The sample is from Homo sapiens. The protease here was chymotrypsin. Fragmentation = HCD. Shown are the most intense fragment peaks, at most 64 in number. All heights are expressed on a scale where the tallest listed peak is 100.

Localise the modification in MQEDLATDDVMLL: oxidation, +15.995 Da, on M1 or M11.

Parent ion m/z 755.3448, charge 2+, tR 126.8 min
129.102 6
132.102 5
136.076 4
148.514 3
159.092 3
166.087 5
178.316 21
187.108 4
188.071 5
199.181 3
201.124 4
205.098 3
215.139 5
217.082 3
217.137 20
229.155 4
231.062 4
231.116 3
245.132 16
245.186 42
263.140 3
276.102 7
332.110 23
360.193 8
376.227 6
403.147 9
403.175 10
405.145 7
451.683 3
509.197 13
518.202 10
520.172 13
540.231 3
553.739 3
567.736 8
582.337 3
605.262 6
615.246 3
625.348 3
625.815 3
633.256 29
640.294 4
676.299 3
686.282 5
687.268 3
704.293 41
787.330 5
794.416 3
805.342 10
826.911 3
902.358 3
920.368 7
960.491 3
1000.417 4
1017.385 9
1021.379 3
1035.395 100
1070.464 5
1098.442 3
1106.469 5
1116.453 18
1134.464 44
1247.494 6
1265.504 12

Take b6 at 704.293, b9 at 1035.395 and b10 at 1134.464: this evidence fits M1 and not M11. Site: M1. Peptide: M[Oxidation]QEDLATDDVMLL.

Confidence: 99%
Ion assignments: 132.102 = y1; 217.082 = internal TD; 217.137 = internal ML-CO; 231.062 = internal DD; 231.116 = internal VM; 245.132 = internal ML; 245.186 = y2; 276.102 = b2; 332.110 = internal TDD; 376.227 = y3; 403.147 = internal ATDD; 405.145 = b3; 520.172 = b4; 605.262 = a5; 615.246 = b5-H2O; 633.256 = b5; 640.294 = b6-CH4SO; 676.299 = a6; 686.282 = b6-H2O; 687.268 = b6-NH3; 704.293 = b6; 787.330 = b7-H2O; 805.342 = b7; 902.358 = b8-H2O; 920.368 = b8; 1017.385 = b9-H2O; 1035.395 = b9; 1070.464 = b10-CH4SO; 1106.469 = a10; 1116.453 = b10-H2O; 1134.464 = b10; 1247.494 = b11-H2O; 1265.504 = b11